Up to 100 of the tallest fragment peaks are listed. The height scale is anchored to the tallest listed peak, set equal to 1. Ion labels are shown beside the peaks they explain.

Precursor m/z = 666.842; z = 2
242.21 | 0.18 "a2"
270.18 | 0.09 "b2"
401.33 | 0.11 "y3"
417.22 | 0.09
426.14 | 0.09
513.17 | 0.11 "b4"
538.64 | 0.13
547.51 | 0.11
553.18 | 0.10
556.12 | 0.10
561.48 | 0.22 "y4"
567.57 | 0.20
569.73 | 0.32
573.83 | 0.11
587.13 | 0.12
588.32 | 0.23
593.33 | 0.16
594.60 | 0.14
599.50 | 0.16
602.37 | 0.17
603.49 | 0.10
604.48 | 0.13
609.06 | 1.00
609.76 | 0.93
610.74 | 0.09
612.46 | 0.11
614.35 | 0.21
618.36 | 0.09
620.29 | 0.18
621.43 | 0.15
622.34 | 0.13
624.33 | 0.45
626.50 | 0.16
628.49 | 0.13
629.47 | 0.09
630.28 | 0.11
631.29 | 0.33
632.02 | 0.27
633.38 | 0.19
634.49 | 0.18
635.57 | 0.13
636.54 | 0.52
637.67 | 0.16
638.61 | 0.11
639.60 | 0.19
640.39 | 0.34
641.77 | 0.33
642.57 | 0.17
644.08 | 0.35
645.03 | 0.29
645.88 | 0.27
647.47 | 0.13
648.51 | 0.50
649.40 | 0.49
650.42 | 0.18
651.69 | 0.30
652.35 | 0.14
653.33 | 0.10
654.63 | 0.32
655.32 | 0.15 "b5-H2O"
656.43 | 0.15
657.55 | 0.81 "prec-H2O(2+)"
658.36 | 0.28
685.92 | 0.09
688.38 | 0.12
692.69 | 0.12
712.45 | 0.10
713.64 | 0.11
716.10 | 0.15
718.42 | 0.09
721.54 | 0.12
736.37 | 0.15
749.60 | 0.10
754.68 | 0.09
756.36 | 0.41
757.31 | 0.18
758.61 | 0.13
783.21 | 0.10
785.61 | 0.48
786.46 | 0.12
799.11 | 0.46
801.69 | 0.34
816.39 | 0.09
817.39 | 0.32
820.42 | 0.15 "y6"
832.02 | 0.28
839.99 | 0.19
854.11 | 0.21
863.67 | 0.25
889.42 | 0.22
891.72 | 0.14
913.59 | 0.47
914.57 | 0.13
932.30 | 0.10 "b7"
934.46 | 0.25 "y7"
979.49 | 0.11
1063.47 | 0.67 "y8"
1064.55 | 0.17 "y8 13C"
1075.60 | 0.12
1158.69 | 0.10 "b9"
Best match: [+57.0215]-LVENC[+57.0215]VC[+57.0215]LLR
Conf.: doubtful, 30%
Could also be: something unlisted (leaning, 70%)
Measured neutral mass: 1331.669 Da

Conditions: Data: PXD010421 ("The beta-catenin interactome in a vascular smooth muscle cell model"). Species of origin: Rattus norvegicus. The sample: strain: A10 (ATCC CRL-1476); material: aortic vascular smooth muscle cells; medium: high glucose DMEM with 10% fetal bovine serum; treatment: rabbit serum control pull-down; extract: immunoprecipitate eluate. Digestion enzyme: trypsin. Note that the data were acquired on LTQ Orbitrap Elite with CID fragmentation. The fragment scans are low resolution (about ±0.5 m/z).